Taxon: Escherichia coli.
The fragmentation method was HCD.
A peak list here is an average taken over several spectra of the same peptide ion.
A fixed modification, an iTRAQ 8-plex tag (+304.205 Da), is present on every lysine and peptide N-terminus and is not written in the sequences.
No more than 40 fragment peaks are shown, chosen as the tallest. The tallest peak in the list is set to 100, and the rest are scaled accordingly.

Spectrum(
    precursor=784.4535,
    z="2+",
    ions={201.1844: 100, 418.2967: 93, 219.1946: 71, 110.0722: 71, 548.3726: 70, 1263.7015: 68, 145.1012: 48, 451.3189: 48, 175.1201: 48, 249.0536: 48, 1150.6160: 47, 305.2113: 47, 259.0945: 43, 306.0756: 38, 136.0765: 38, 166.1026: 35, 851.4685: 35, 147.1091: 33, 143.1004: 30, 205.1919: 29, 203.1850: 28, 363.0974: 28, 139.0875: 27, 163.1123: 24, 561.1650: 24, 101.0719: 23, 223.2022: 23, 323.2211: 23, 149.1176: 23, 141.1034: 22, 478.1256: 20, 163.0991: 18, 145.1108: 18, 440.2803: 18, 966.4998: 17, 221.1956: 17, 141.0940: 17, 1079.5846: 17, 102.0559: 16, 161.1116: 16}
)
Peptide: LALDVEIATYR
Match confidence: 99%
Other contenders: n/a
Modified residues: only the fixed ones; Calculated monoisotopic mass: 1566.8924 Da; Residues whose order the peaks leave open: V5-Y10
Peak annotations:
m/z 102.06: E immonium
m/z 136.08: Y immonium
m/z 175.12: y1
m/z 305.21: whole tag
m/z 418.30: b1
m/z 851.47: y7
m/z 966.50: y8
m/z 1079.58: y9
m/z 1150.62: y10